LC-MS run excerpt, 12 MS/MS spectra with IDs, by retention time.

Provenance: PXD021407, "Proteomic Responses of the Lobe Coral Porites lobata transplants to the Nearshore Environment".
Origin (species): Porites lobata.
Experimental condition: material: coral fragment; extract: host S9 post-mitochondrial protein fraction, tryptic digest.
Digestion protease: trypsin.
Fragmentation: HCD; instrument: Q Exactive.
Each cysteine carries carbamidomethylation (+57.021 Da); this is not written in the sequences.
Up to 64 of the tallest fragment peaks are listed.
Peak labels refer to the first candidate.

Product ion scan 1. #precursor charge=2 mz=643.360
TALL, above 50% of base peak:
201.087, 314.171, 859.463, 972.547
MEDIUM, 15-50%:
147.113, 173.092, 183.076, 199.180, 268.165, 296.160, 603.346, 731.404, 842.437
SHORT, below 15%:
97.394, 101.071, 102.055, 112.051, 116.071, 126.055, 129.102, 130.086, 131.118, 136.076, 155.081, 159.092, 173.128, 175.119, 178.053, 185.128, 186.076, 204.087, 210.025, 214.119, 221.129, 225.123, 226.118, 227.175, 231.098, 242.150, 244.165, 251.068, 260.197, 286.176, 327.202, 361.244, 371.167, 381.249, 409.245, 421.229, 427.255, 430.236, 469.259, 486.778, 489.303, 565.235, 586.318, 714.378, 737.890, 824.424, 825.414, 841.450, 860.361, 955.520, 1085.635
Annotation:
101.071 imm(Q)
102.055 a1
129.102 y1-H2O
130.086 y1-NH3
147.113 y1
173.092 a2
183.076 b2-H2O
185.128 int(AI)
199.180 int(II-CO)
201.087 b2
227.175 int(II)
242.150 int(IQ)
260.197 y2
286.176 a3
296.160 b3-H2O
314.171 b3
361.244 y3
371.167 int(QQN)
409.245 b4-H2O
421.229 y7-H2O^2
427.255 b4
430.236 y7^2
486.778 y8^2
489.303 y4
586.318 y5-NH3
603.346 y5
714.378 y6-NH3
731.404 y6
841.450 y7-H2O
842.437 y7-NH3
859.463 y7
955.520 y8-NH3
972.547 y8
1085.635 y9
ID: EAIIQQNQTLK
Reliability: high, 99%
Calculated mass: 1284.7038 Da; Matched intensity: 78%; Protein's organism: Porites lobata; Precursor neutral mass: 1284.705 Da

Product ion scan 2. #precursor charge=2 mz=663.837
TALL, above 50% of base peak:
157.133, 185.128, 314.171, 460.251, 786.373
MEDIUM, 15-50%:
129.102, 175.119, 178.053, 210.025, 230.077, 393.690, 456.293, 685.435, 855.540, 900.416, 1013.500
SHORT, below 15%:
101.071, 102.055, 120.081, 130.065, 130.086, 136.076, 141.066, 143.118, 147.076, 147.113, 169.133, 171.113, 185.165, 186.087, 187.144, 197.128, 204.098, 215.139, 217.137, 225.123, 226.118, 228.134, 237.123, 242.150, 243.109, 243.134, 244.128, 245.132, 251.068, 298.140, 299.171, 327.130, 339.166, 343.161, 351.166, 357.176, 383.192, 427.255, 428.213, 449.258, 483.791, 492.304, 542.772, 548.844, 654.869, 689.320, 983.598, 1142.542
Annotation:
102.055 imm(E)
157.133 a2
175.119 y1
185.128 b2
215.139 int(IE-CO)
225.123 int(IE-H2O)
228.134 int(LN)
230.077 int(ND)
243.134 int(IE)
314.171 b3
327.130 int(PND)
339.166 int(ELN-H2O)
357.176 int(ELN)
393.690 y7^2
427.255 b4
460.251 y4
689.320 y6
786.373 y7
900.416 y8
1013.500 y9
1142.542 y10
ID: AIELNPNDPTSR
Reliability: high, 99%
Calculated mass: 1325.6575 Da; Matched intensity: 62%; Protein's organism: Porites lobata; Precursor neutral mass: 1325.659 Da

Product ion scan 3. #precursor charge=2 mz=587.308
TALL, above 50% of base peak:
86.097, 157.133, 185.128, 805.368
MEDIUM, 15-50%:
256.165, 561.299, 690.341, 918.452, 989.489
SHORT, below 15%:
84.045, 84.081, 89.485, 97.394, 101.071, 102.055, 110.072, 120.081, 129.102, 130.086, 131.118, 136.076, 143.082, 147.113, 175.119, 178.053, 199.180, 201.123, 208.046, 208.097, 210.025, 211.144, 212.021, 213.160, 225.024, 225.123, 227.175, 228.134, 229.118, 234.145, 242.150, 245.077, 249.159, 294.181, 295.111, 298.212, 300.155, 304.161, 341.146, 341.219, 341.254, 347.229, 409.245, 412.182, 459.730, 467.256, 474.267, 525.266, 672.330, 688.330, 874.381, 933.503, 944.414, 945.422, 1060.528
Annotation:
84.045 imm(E-H2O)
86.097 imm(L/I)
102.055 imm(E)
143.082 int(AA)
157.133 a2
175.119 y1
185.128 b2
201.123 int(ID-CO)
229.118 int(ID)
245.077 int(DE)
256.165 b3
300.155 int(AID)
304.161 y2
459.730 y8^2
474.267 y4
561.299 y5
672.330 y6-H2O
690.341 y6
805.368 y7
918.452 y8
989.489 y9
1060.528 y10
ID: LAAIDESGIER
Reliability: high, 99%
Calculated mass: 1172.6037 Da; Matched intensity: 69%; Protein's organism: Porites lobata; Precursor neutral mass: 1172.601 Da

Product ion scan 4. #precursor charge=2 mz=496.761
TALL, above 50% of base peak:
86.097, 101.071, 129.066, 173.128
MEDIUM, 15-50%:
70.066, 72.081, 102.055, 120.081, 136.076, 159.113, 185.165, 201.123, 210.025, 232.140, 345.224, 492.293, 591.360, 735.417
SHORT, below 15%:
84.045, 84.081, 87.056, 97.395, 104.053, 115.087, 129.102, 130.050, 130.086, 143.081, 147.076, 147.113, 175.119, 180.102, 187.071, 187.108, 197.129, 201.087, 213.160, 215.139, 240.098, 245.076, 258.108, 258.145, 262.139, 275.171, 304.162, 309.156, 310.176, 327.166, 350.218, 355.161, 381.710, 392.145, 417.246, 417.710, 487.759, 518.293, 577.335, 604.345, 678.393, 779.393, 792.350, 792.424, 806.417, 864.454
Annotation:
72.081 imm(V)
84.045 imm(E-H2O)
86.097 imm(L/I)
101.071 a2
102.055 imm(E)
120.081 imm(F)
129.066 b2
159.113 int(SV-CO)
175.119 y1
187.071 int(EG)
187.108 int(SV)
201.087 int(AE)
232.140 y2
240.098 b3-H2O
258.108 b3
345.224 y3
487.759 precursor-H2O^2
492.293 y4
591.360 y5
678.393 y6
735.417 y7
864.454 y8
ID: GAEGSVFLGR
Reliability: high, 99%
Calculated mass: 991.5087 Da; Matched intensity: 58%; Protein's organism: Porites lobata; Precursor neutral mass: 991.507 Da

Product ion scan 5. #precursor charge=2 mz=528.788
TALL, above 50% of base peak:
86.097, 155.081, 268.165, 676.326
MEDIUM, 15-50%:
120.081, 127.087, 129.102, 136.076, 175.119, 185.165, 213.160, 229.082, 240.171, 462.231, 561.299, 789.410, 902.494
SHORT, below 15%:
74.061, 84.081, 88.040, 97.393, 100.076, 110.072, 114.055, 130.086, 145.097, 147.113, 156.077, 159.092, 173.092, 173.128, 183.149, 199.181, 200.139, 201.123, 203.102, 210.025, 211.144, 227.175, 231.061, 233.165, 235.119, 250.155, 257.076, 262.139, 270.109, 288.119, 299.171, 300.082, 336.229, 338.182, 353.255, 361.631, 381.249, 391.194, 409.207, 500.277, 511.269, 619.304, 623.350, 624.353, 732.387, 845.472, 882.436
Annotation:
74.061 imm(T)
86.097 imm(L/I)
88.040 imm(D)
127.087 a2
145.097 int(AT-CO)
155.081 b2
173.092 int(AT)
175.119 y1
183.149 int(PL-CO)
199.181 int(LL-CO)
211.144 int(PL)
227.175 int(LL)
240.171 a3
250.155 b3-H2O
268.165 b3
270.109 int(ATD-H2O)
288.119 int(ATD)
353.255 a4
381.249 b4
391.194 y3
462.231 y4
500.277 y9^2
561.299 y5
676.326 y6
789.410 y7
902.494 y8
ID: GPLLDVATDR
Reliability: high, 99%
Calculated mass: 1055.5611 Da; Matched intensity: 63%; Protein's organism: Porites lobata; Precursor neutral mass: 1055.561 Da

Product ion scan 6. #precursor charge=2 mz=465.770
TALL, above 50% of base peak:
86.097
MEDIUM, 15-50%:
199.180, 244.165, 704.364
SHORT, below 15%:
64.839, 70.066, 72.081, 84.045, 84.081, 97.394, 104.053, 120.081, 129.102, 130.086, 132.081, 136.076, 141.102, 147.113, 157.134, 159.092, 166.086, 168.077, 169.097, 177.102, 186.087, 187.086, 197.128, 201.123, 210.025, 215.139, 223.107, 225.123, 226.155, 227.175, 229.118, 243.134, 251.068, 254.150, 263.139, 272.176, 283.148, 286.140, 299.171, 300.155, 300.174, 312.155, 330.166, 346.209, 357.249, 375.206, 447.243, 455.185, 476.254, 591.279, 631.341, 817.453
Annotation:
70.066 imm(P)
84.081 imm(K-NH3)
86.097 imm(L/I)
104.053 imm(M)
129.102 y1-H2O
130.086 y1-NH3
147.113 y1
199.180 a2
201.123 int(LD-CO)
226.155 y2-H2O
227.175 b2
229.118 int(LD)
244.165 y2
312.155 int(LDT-H2O)
330.166 int(LDT)
375.206 y3
476.254 y4
591.279 y5
704.364 y6
817.453 y7
ID: LLLDTMPK
Reliability: high, 99%
Calculated mass: 929.5256 Da; Matched intensity: 72%; Precursor neutral mass: 929.525 Da

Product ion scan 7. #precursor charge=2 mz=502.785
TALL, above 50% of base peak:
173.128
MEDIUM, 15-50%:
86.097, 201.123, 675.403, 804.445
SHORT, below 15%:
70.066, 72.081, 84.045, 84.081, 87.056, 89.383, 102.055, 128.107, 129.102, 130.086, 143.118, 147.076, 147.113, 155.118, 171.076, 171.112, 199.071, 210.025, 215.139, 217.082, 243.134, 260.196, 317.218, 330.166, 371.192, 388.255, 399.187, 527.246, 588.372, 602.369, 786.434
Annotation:
84.045 imm(E-H2O)
84.081 imm(K-NH3)
86.097 imm(L/I)
102.055 imm(E)
129.102 y1-H2O
130.086 y1-NH3
143.118 int(GL-CO)
147.113 y1
171.112 int(GL)
173.128 a2
199.071 int(ES-H2O)
201.123 b2
215.139 int(LE-CO)
217.082 int(ES)
243.134 int(LE)
260.196 y2
317.218 y3
330.166 b3
388.255 y4
399.187 b4-H2O
588.372 y6
675.403 y7
786.434 y8-H2O
804.445 y8
ID: SLESSIAGLK
Reliability: high, 99%
Calculated mass: 1003.5550 Da; Matched intensity: 89%; Protein's organism: Porites lobata; Precursor neutral mass: 1003.555 Da

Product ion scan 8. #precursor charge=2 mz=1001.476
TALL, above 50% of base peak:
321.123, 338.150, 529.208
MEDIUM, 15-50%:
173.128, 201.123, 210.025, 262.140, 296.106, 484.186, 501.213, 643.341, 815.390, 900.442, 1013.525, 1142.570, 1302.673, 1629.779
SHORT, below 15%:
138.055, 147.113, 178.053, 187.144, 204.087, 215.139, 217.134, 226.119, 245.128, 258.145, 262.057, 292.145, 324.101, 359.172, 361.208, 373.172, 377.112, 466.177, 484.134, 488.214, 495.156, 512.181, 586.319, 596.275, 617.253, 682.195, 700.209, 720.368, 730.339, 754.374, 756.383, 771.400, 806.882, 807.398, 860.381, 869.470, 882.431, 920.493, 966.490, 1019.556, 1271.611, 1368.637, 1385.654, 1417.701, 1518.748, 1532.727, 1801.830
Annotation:
147.113 y1
173.128 a2
201.123 b2
258.145 b3
262.140 y2
359.172 int(PFN)
361.208 y3
373.172 b4
488.214 int(PFNE)
586.319 y5
617.253 int(PFNEE)
643.341 y6
730.339 int(PFNEEI)
754.374 y7-NH3
771.400 y7
806.882 y14-NH3^2
815.390 y14^2
860.381 b8
882.431 y8-H2O
900.442 y8
1013.525 y9
1142.570 y10
1271.611 y11
1368.637 y12-NH3
1385.654 y12
1532.727 y13
1629.779 y14
1801.830 y16
ID: TVGDPFNEEIEQGPQVDK
Reliability: high, 99%
Calculated mass: 2000.9327 Da; Matched intensity: 39%; Protein's organism: Porites lobata; Precursor neutral mass: 2000.937 Da

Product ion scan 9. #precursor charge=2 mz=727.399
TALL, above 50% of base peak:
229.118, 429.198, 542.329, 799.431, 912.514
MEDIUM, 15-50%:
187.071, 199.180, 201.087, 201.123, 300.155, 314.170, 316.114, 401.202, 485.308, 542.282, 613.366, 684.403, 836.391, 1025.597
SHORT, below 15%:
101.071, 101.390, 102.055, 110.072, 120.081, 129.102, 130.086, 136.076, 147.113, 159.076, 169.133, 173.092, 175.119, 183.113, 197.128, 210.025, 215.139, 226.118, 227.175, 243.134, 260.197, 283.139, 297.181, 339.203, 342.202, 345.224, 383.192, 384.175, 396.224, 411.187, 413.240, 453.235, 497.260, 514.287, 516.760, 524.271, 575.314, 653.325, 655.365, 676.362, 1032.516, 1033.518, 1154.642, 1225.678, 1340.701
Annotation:
101.071 imm(Q)
102.055 imm(E)
129.102 y1-H2O
130.086 y1-NH3
147.113 y1
159.076 int(DA-CO)
173.092 int(AE-CO)
187.071 int(DA)
199.180 int(LL-CO)
201.087 int(AE)
201.123 a2
215.139 int(EL-CO)
226.118 int(PQ)
227.175 int(LL)
229.118 b2
243.134 int(EL)
260.197 y2
283.139 int(GPQ)
300.155 b3
314.170 int(AEL)
316.114 int(DAE)
339.203 int(PQL)
342.202 int(LLD)
396.224 int(GPQL)
401.202 a4
411.187 b4-H2O
413.240 int(LLDA)
429.198 b4
485.308 y4
514.287 a5
524.271 b5-H2O
542.282 b5
542.329 y5
613.366 y6
655.365 b6
684.403 y7
799.431 y8
912.514 y9
1025.597 y10
1154.642 y11
1225.678 y12
1340.701 y13
ID: IDAELLDAAGPQLK
Reliability: high, 99%
Calculated mass: 1452.7824 Da; Matched intensity: 87%; Protein's organism: Porites lobata; Precursor neutral mass: 1452.783 Da

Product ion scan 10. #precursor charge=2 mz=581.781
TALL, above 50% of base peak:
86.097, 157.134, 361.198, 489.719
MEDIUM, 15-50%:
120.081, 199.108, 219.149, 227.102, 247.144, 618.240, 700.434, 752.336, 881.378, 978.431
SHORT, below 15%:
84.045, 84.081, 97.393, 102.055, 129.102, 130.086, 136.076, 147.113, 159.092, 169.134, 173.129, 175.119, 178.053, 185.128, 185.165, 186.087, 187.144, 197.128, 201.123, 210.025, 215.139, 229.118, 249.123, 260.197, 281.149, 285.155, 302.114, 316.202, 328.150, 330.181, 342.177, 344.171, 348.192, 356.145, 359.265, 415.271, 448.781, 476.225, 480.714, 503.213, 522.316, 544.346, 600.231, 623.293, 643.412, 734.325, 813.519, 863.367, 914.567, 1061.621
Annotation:
84.045 imm(E-H2O)
86.097 imm(L/I)
102.055 imm(E)
120.081 imm(F)
157.134 a2
159.092 imm(W)
175.119 y1
185.128 b2
199.108 int(PE-CO)
227.102 int(PE)
302.114 int(DW)
344.171 y2-NH3
356.145 int(PEE)
361.198 y2
476.225 y3
480.714 y7-H2O^2
489.719 y7^2
503.213 int(PEEF)
618.240 int(PEEFD)
623.293 y4
734.325 y5-H2O
752.336 y5
863.367 y6-H2O
881.378 y6
978.431 y7
ID: ALPEEFDWR
Reliability: high, 99%
Calculated mass: 1161.5455 Da; Matched intensity: 70%; Protein's organism: Porites lobata; Precursor neutral mass: 1161.547 Da

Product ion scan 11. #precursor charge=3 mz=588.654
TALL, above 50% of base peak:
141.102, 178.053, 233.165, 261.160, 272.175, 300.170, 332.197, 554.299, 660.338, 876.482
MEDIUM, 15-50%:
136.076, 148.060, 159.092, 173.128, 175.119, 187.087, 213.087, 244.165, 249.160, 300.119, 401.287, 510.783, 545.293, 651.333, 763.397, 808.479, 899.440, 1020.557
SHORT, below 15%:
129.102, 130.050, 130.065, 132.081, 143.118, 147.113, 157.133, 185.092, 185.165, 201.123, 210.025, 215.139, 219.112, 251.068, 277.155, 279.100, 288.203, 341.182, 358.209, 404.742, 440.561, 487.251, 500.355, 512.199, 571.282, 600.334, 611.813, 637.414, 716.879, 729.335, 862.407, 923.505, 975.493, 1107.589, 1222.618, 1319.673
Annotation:
175.119 y1
185.092 int(SP)
213.087 int(PD)
219.112 int(FA)
233.165 a2
261.160 b2
288.203 y2
300.119 int(PDS)
332.197 b3
401.287 y3
404.742 y7^2
500.355 y4
510.783 y9^2
512.199 int(PDSPD)
545.293 y10-H2O^2
554.299 y10^2
611.813 y11^2
637.414 y5
651.333 y12-H2O^2
660.338 y12^2
716.879 y13^2
808.479 y7
923.505 y8
1020.557 y9
1107.589 y10
1222.618 y11
1319.673 y12
ID: IFALPDSPDGNHVLLR
Reliability: high, 99%
Calculated mass: 1762.9366 Da; Matched intensity: 52%; Protein's organism: Porites lobata; Precursor neutral mass: 1762.940 Da

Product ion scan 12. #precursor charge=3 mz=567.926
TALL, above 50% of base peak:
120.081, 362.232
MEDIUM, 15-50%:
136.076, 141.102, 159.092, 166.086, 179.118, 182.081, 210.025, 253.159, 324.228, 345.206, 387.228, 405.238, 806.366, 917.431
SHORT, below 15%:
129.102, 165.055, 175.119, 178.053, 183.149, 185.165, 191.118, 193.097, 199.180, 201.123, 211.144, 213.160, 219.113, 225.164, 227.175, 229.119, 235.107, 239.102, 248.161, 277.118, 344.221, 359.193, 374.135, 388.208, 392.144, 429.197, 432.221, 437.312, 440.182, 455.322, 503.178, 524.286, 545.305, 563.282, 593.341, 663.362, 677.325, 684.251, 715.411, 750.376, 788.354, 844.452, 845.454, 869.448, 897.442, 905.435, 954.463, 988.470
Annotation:
120.081 imm(F)
129.102 y1-H2O
136.076 imm(Y)
159.092 imm(W)
248.161 y2
359.193 y3-H2O
374.135 b3-H2O
392.144 b3
440.182 int(FEY)
503.178 b4-H2O
563.282 y4
677.325 y5
684.251 b5
788.354 y6-H2O
806.366 y6
905.435 y7
ID: EDFEYLVENWETK
Reliability: high, 99%
Calculated mass: 1700.7570 Da; Matched intensity: 30%; Protein's organism: Porites lobata; Precursor neutral mass: 1700.756 Da